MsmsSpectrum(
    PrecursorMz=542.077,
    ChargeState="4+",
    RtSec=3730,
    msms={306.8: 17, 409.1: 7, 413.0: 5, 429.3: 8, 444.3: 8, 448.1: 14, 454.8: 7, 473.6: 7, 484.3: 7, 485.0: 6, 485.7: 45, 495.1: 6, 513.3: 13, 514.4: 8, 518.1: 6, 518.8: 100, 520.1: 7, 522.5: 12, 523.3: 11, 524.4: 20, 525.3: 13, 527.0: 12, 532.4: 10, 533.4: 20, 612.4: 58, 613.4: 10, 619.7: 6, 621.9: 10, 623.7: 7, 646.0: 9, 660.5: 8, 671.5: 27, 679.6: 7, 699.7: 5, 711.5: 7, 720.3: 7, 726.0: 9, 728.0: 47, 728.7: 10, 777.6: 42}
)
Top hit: KTGHLPPLDPSVVIVPAGIVR (prob. 90%)
Modified residues: none
Elemental formula: C100H169N27O26
Bonds covered: 5 of 20
Protein match: Uncharacterized protein (BAE27_00360, A0A1E7YRS2)
Measured neutral mass: 2164.279 Da
Peak labels:
- y4, 444.3
- y6 +PA, 612.4
- y6²⁺, 306.8
- y7 +V, 711.5
- b12²⁺, 621.9
- b13²⁺ +V, 671.5
- b13³⁺, 448.1
- b14²⁺ +I, 728.0
- b14³⁺, 485.7
- b15²⁺ +V, 777.6
- b15³⁺, 518.8
- y6 iso1, 613.4

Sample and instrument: The sample was obtained from Acidithiobacillus caldus. The sample: strain: DSM 8584; genome: GCF_000175575.2; setting: axenic continuous culture, 38 °C; medium: Mackintosh basal salt medium with 5 mM potassium tetrathionate, pH 2.0. The protease here was trypsin. MS instrument: LTQ Orbitrap Elite | fragmentation: CID. Fragments were measured at unit resolution, so match them within 0.5 m/z.